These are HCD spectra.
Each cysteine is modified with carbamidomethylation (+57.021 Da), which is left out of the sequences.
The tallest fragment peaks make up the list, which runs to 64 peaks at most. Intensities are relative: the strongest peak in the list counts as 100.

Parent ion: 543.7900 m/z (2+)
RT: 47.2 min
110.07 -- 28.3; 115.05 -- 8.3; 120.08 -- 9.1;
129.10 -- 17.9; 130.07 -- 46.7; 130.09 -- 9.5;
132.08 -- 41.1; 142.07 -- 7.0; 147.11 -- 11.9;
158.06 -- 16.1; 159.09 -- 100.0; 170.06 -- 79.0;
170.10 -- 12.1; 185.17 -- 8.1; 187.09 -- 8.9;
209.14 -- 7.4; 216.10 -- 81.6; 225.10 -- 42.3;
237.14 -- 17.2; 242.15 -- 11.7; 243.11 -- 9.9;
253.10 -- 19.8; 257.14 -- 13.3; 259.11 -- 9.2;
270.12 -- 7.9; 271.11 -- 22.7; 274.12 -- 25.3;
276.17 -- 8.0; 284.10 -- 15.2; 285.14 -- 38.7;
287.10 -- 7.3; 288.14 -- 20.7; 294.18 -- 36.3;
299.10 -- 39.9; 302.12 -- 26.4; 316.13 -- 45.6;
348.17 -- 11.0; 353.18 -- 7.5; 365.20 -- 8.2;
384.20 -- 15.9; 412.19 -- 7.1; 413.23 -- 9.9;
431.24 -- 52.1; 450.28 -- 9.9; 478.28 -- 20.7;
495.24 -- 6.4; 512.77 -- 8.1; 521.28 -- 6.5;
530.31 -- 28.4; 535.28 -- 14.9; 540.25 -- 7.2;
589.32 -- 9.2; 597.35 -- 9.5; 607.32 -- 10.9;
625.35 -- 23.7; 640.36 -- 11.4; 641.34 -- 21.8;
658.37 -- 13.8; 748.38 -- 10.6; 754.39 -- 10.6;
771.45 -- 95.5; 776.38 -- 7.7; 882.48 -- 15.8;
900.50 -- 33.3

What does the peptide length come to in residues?
It contains 8 residues.

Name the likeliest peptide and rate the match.
WELQVHFK (high, 99%)

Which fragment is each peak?
110.07 imm H, 120.08 imm F, 129.10 y1-H2O, 130.09 y1-NH3, 147.11 y1, 159.09 imm W, 209.14 int. VH-CO, 237.14 int. VH, 242.15 int. LQ, 257.14 int. HF-CO, 276.17 y2-H2O, 285.14 int. HF, 288.14 a2, 294.18 y2, 316.13 b2, 365.20 int. QVH, 384.20 int. VHF, 413.23 y3-H2O, 431.24 y3, 478.28 int. LQVH, 530.31 y4, 535.28 p-NH3^2, 540.25 b4-NH3, 641.34 y5-NH3, 658.37 y5, 771.45 y6, 776.38 b6-NH3, 882.48 y7-H2O, 900.50 y7

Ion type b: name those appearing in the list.
b2.

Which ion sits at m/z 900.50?
m/z 900.50 = y7; the last 7 residues (ELQVHFK), charge 1+.

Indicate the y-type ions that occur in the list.
y1, y2, y3, y4, y5, y6 and y7.